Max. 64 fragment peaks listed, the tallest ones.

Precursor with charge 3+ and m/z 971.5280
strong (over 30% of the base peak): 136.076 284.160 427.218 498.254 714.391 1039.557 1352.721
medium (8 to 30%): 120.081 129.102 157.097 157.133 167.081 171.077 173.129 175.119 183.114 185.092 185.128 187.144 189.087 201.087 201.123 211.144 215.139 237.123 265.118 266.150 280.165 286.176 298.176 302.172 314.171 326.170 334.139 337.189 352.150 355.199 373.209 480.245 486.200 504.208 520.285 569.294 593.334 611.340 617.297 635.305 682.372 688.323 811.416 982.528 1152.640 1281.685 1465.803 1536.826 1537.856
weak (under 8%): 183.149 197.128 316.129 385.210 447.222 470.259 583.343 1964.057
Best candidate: ISTYSTIAIPSIEAIAELPLDYKFTR (probable, 90%)
Elemental formula: C135H214N30O41
Mass error: +1.3 ppm
Intensity explained: 81%
Precursor neutral mass: 2911.562 Da
Order taken from the database: I1-S2, Y4-A14, P19-D21, Y22-T25
Interpreted peaks:
  120.081 F immonium
  136.076 Y immonium
  157.097 PS-CO internal
  157.133 IA-CO internal
  167.081 PS-H2O internal
  171.077 ST-H2O internal
  173.129 a2
  175.119 y1
  183.114 b2-H2O
  183.149 IP-CO internal
  185.092 PS internal
  185.128 IA internal
  187.144 TI-CO internal
  189.087 ST internal
  197.128 TI-H2O internal
  201.087 EA internal
  201.123 b2
  211.144 IP internal
  215.139 TI internal
  237.123 TY-CO internal
  265.118 TY internal
  280.165 IPS-H2O internal
  284.160 b3-H2O
  286.176 TIA internal
  298.176 IPS internal
  302.172 b3
  314.171 IEA internal
  326.170 PLD internal
  334.139 STY-H2O internal
  352.150 STY internal
  373.209 STIA internal
  385.210 EAIA internal
  427.218 PSIE internal
  447.222 b4-H2O
  498.254 PSIEA internal
  520.285 y8 2+
  611.340 PSIEAI internal
  635.305 b6-H2O
  714.391 y5
  811.416 y6-H2O
  1039.557 y8
  1152.640 y9
  1281.685 y10
  1352.721 y11
  1465.803 y12

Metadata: The sample comes from Homo sapiens. Recorded for this sample: material: peripheral blood mononuclear cells; treatment: untreated control; extract: cytoplasmic proteins; method: LC-MS/MS, Q Exactive. Enzymatic digestion was performed using trypsin. Fragmented using HCD.